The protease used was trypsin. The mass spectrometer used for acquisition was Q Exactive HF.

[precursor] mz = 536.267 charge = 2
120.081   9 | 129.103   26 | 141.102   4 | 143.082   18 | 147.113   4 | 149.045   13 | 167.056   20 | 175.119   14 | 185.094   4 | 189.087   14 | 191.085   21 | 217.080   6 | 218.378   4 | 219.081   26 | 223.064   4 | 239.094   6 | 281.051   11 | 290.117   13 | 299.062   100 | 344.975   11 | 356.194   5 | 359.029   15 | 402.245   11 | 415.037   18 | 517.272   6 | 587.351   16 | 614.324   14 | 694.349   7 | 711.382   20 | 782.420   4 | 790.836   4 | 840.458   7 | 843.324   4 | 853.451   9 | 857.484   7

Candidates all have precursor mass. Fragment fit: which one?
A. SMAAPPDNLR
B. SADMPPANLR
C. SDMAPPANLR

The answer is A.

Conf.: very high, 99%
Annotation:
219.081	b(2)
191.085	a(2)
711.382	y(6)
175.119	y(1)
614.324	y(5)
290.117	b(3)
402.245	y(3)
853.451	y(8)
694.349	y(6)-NH3
517.272	y(4)
356.194	y(6)^2+
782.420	y(7)